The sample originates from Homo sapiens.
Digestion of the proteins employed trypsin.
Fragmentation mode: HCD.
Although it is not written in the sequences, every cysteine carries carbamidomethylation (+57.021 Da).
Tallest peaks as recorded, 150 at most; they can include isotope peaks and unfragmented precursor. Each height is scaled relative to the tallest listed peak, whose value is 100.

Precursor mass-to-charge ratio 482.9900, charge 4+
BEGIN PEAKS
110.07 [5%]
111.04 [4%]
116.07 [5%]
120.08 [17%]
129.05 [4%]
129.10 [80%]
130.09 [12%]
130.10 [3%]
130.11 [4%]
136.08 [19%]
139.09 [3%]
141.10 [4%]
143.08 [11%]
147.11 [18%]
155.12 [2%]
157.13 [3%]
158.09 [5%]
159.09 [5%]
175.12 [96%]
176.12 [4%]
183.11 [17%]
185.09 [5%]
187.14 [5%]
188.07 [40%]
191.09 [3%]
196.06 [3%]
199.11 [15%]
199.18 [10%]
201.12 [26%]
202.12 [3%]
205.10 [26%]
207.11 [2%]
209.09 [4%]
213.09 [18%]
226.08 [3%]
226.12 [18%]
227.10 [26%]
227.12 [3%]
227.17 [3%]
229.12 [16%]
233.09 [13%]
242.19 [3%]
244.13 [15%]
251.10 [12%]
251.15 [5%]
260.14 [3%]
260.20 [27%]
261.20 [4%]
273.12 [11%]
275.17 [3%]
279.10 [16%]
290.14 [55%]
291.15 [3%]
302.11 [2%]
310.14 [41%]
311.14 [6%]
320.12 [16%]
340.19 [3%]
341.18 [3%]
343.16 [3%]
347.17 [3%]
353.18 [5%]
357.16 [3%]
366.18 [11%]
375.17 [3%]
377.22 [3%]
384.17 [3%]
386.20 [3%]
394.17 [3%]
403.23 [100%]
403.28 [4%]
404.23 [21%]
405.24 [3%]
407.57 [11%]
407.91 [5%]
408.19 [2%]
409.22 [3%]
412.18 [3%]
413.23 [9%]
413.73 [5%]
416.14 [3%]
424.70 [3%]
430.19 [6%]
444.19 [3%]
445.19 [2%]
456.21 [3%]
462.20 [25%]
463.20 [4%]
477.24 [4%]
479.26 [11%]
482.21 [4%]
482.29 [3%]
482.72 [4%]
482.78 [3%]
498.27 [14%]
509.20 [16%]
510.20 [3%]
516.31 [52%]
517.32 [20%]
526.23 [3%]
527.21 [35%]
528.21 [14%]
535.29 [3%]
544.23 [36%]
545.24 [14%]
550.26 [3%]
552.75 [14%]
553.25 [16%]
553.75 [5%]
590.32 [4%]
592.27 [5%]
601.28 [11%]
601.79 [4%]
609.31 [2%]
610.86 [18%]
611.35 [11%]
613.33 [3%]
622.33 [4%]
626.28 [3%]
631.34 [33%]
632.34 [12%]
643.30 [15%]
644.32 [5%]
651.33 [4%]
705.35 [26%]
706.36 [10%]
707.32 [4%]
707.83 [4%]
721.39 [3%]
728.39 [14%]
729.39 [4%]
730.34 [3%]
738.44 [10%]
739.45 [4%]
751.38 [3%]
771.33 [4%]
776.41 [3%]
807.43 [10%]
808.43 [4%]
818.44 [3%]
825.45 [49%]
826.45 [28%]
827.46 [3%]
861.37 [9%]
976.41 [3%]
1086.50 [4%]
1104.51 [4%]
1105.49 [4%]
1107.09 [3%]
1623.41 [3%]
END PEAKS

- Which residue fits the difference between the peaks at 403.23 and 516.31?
  The spacing of 113.08 matches leucine or isoleucine (L/I), whose residue mass is 113.08.

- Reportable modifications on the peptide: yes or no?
  Nope.

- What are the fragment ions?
  y3 (403.23); y1 (175.12); y2 (290.14); y4 (516.31); y7 (825.45); DPP internal (310.14); b5 (544.23); b5-NH3 (527.21); y5 (631.34); y7 M+1 (826.45); DL-CO internal (201.12); b2-NH3 (227.10); SMKD internal (462.20); y3 M+1 (404.23); y4 M+1 (517.32); DP internal (213.09); b2-H2O (226.12); DL internal (229.12); b10 2+ M+1 (553.25); b2 (244.13); b6 (643.30); b5 M+1 (545.24); y6 (728.39); b5-NH3 M+1 (528.21); b10 2+ (552.75); y5 M+1 (632.34); y2-NH3 (273.12); b11 2+ (601.28); LL-CO internal (199.18); y7-H2O (807.43); b8 (861.37); y7 2+ (413.23); DPP internal M+1 (311.14); b4 (430.19); b11-H2O 2+ (592.27); DP-CO internal (185.09); y7 2+ M+1 (413.73); b10 2+ M+2 (553.75); y1-NH3 (158.09); SMKD internal M+1 (463.20); PPDLLD internal (651.33); b13 2+ (707.32); y7-H2O M+1 (808.43); b10 (1104.51); y6 M+1 (729.39); y1 M+1 (176.12); b7-NH3 2+ (357.16); y3 M+2 (405.24); b6-NH3 (626.28); y5-H2O (613.33); KDP internal (341.18); y7 M+2 (827.46); y3 2+ (202.12); b2-H2O M+1 (227.12); ENV internal (343.16); MKD internal (375.17); b4-H2O (412.18); b5-H2O (526.23); SMK internal (347.17); y3-NH3 (386.20); b7 (730.34); y2 M+1 (291.15); MK internal (260.14); DGEN internal (416.14); LL internal (227.17)

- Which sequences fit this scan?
  KDGENVSMKDPPDLLDR (prob. 99%)
Probably mixed in: PELHLDIK, 2+, precursor 482.77. Ions: y1 (147.11); y2 (260.20); b3 (340.19); b4 (477.24); b5 (590.32); b6 (705.35); y6 (738.44); b7 (818.44)